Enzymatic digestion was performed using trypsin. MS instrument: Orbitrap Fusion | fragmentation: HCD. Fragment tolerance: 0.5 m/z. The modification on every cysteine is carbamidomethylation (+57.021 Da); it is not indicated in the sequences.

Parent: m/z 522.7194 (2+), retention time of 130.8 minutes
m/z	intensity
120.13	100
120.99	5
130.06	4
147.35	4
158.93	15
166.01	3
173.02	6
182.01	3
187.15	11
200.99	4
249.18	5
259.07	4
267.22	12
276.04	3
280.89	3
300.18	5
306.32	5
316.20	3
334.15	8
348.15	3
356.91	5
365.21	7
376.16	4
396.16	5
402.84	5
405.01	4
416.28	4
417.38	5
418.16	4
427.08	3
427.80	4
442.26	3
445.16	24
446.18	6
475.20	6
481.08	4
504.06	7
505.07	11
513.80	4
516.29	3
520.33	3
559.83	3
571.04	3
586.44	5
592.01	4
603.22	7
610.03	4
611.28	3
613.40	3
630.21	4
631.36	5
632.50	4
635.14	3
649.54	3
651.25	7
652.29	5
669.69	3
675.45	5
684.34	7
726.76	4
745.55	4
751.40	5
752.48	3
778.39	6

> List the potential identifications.
DAEEWFFT (confidence 99%)

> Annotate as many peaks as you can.
  187.15 b2
  249.18 y2-H2O
  267.22 y2
  316.20 b3
  445.16 b4
  446.18 b4 iso1
  631.36 b5
  778.39 b6

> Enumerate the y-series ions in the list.
y2.

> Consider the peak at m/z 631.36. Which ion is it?
What appears at m/z 631.36 is b5, namely the first 5 residues (DAEEW), charge 1+.

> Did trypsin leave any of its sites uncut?
Zero missed sites.

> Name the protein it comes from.
Keratin, type I cytoskeletal 14 (KRT14, P02533), residues 301 to 308.